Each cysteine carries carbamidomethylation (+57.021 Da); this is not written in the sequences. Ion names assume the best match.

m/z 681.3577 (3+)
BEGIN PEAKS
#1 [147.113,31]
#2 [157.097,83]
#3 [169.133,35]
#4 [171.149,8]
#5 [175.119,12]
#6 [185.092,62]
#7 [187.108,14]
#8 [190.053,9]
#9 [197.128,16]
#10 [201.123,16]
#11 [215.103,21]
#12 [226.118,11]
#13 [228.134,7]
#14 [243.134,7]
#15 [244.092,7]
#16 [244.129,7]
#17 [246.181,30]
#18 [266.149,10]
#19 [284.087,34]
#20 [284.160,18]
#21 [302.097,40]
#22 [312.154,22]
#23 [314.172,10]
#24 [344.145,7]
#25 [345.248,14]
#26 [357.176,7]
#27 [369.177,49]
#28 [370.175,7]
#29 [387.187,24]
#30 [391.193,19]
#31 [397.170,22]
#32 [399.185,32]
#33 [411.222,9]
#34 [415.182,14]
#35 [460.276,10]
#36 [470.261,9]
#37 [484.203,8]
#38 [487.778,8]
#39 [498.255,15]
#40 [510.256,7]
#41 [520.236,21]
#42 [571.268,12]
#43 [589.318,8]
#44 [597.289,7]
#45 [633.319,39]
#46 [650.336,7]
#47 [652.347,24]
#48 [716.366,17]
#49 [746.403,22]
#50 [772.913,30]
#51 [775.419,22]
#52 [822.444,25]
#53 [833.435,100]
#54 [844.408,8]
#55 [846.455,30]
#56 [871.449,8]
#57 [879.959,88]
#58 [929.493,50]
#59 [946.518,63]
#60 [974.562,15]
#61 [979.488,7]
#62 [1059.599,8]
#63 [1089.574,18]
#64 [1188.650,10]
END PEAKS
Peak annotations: y1 +K (147.11), y2 +V (246.18), y3 +V (345.25), y4 +D (460.28), y5 +E (589.32), y7 +SV (775.42), y8 +A (846.46), y9(2+) +K (487.78), y10 +D (1089.57), y11 +V (1188.65), y13(2+) +NE (716.37), y14(2+) +L (772.91), y15(2+) +V (822.44), y16(2+) +D (879.96), y17(2+) +V (929.49), y18(3+) +P (652.35), b2 +SP (185.09), b3 +V (284.16), b4 +D (399.19), b5 +V (498.26), y12-H2O(2+) (650.34), y16-NH3(2+) (871.45), b3-H2O (266.15), a2 (157.10), a5 (470.26), internal-PV-CO (169.13), internal-SV (187.11), internal-PV (197.13), internal-VD (215.10), internal-LN (228.13), internal-NE (244.09), internal-DK (244.13), internal-PVD (312.15), internal-VDV (314.17), internal-EVD (344.15), internal-LNE (357.18), internal-ASVE (387.19), internal-PVDV (411.22)
Interpretation: SPVDVLNEVDKASVEDVVK
P(correct): 99%
Alternative assignments: n/a
Modified residues: none
Molecular formula: C88H148N22O33
Monoisotopic mass: 2041.0579 Da
Intensity explained: 60%
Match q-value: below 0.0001
Observed mass: 2041.051 Da
Stretches of unproven order: N7-E8, S13-V14

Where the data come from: The sample derives from Trichoplax sp. H2. Recorded for this sample: material: whole animals. The protease used was trypsin. The mass spectrometer used was Q Exactive, with HCD as the fragmentation method.